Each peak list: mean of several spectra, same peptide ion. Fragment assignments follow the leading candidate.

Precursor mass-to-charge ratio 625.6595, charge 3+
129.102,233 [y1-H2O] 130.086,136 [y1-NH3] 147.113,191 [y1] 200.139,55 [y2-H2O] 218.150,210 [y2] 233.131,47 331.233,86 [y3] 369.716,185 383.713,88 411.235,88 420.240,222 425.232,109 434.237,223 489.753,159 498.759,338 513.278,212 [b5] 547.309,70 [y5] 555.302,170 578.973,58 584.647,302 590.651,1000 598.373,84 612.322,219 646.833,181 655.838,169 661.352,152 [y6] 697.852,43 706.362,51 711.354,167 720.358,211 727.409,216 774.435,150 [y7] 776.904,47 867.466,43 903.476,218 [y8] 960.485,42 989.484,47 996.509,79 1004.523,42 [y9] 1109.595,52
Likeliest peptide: RGELGIM(+57.02)GTELNSELAK
Confidence in the match: 0.70
Other possibilities: (+57.02)-RGELGIMGTELNSELAK (0.20); RGE(+57.02)LGIMGTELNSELAK (0.10)
The site of the modification is ambiguous.
Protein: Periplasmic serine endoprotease DegP (degP, P0C0V0) | Location: 288-304

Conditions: The analysed material came from Escherichia coli. For these spectra the fragmentation method was HCD.